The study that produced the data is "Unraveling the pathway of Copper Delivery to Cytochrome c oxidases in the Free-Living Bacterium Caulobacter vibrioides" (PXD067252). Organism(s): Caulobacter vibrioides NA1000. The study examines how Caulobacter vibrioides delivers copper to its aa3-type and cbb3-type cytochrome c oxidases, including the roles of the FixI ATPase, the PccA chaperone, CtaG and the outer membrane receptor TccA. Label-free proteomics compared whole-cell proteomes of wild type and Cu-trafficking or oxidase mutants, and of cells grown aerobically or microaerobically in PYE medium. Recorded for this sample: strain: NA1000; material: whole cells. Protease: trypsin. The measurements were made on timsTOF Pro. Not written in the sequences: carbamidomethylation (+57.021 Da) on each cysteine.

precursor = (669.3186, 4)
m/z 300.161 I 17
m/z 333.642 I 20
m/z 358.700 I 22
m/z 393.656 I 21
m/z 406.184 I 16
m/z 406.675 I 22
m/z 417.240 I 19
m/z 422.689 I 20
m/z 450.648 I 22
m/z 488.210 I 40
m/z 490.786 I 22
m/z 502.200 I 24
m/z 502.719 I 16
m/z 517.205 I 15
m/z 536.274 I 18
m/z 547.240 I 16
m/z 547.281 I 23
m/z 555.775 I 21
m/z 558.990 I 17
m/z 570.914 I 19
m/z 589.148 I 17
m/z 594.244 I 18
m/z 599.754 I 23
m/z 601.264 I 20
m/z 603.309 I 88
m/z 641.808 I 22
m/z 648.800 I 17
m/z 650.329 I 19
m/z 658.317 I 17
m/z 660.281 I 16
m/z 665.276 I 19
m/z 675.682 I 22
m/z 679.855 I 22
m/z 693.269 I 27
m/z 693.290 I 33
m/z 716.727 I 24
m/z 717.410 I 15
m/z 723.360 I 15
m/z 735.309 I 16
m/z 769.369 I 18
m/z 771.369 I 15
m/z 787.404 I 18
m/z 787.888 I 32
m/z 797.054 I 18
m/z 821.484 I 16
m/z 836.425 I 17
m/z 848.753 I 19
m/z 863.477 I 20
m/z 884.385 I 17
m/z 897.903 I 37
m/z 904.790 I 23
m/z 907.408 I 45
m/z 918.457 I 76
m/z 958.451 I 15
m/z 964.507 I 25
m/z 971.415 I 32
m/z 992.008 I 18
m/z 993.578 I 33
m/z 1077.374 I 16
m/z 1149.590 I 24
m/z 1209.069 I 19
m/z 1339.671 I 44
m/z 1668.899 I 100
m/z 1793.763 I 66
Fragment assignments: 358.700 is y6 2+; 406.184 is b11 3+; 417.240 is y3; 502.200 is b8 2+; 547.240 is b15 3+; 570.914 is b16 3+; 599.754 is b11-H2O 2+; 603.309 is y5; 693.269 is b6; 836.425 is y16 2+; 863.477 is y7; 897.903 is b17-NH3 2+; 964.507 is y8; 971.415 is b18-NH3 2+; 1149.590 is y10; 1339.671 is y12-H2O; 1793.763 is b17-H2O
Top candidate: MHTDHAFYVGGTHANATFLGELER (prob. 90%)
Mods: none | Chemical formula: C118H172N34O36S | Share of listed intensity explained: 32% | Cleavages seen: 10 of 23 | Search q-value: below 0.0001 | Source protein: Dihydroorotase (CCNA_00392, A0A0H3C5S1) | Species: Caulobacter vibrioides | Neutral mass: 2673.245 Da | Order not fixed by the main ion series: M1-A6, F7-Y8, V9-G11, T12-A14, G20-E21, L22-R24